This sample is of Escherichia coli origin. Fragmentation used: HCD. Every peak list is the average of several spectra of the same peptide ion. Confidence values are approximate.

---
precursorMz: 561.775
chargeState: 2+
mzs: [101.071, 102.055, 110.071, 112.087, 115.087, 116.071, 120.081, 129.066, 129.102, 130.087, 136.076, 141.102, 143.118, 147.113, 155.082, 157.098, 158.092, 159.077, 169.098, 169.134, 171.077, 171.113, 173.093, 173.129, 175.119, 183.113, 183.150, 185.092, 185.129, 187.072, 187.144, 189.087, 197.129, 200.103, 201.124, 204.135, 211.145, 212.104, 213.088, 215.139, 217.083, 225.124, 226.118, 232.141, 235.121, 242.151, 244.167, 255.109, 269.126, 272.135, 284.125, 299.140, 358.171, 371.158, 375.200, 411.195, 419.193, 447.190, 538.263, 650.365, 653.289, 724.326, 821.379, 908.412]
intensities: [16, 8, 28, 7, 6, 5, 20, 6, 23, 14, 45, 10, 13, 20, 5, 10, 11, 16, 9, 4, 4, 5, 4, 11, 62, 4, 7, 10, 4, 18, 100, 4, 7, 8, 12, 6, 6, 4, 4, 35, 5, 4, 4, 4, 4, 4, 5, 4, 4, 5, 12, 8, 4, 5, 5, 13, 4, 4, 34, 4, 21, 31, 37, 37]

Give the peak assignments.
y1: 175.119
y3: 375.200
y4: 538.263
y5: 653.289
y6: 724.326
y7: 821.379
y7²⁺: 411.195
y8: 908.412
b2: 215.139
y1-NH3: 158.092
y3-NH3: 358.171
b2-H2O: 197.129
a2: 187.144
int. PA-CO: 141.102
int. SP-CO: 157.098
int. AD-CO: 159.077
int. PA: 169.098
int. LS-CO: 173.129
int. LS-H2O: 183.113
int. SP: 185.092
int. AD: 187.072
int. LS: 201.124
int. PAD: 284.125
int. SPAD: 371.158
int. PADY: 447.190
Imm-E: 102.055
Imm-R-NH3: 112.087
Imm-Y: 136.076

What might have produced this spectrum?
1) TLSPADYAER 0.99

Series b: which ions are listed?
b2.

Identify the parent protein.
Orotidine 5'-phosphate decarboxylase (pyrF, P08244), residues 144 to 153.

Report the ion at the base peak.
Assignment for m/z 187.144: a2, i.e. the first 2 residues (TL), charge 1+, minus CO.